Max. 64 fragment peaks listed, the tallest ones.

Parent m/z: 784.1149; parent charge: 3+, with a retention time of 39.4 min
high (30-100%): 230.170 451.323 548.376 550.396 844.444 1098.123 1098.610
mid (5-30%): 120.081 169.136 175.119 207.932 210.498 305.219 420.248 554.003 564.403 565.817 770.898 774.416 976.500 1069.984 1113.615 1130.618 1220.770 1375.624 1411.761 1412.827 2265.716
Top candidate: [+304.2071]-DTNRPLEPPSEFIVK[+304.2071]
Conf.: 0.99
Modified residues: a TMTpro tag on the N-terminus and a TMTpro tag on K15 | Elemental formula: C94[13C]14H174N22[15N]4O31 | Calculated monoisotopic mass: 2349.3189 Da | Precursor error: +1.7 ppm | Protein: Cadherin-11 (Cdh11, P55288) | Neutral mass: 2349.323 Da | Stretches of unproven order: T2-E7, P8-S10
Peak annotations: 451.323 -> y1; 550.396 -> y2; 420.248 -> b1; 1130.618 -> b7; 565.817 -> b7 2+; 1411.761 -> b10; 770.898 -> b11 2+; 844.444 -> b12 2+; 774.416 -> b4-NH3; 1113.615 -> b7-NH3; 120.081 -> Imm-F; 305.219 -> intact tag

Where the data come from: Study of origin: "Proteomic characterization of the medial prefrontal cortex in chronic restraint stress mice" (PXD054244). Sample source (organism): Mus musculus. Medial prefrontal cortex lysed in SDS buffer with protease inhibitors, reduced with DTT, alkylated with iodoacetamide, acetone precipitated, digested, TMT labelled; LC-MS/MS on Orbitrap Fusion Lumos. Sample details: material: medial prefrontal cortex. The protein sample was treated with trypsin for digestion. Spectrometer: Orbitrap Fusion Lumos.